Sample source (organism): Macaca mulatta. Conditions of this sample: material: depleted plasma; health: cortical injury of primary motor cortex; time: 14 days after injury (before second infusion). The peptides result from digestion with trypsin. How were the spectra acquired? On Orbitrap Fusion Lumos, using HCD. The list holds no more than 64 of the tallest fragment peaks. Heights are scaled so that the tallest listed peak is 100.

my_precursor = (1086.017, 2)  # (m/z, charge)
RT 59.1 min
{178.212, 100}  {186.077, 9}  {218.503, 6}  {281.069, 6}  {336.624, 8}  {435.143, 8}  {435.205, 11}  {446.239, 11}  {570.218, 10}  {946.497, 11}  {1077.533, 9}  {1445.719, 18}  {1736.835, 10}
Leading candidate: C[+39.9949]HPGYKPTTDAPTTLIC[+57.0215]QK [40%]
Assigned peaks:
* 1445.719 = y13
* 446.239 = internal-PGYK
* 435.205 = y3
* 1736.835 = b16
* 435.143 = b4
* 281.069 = b2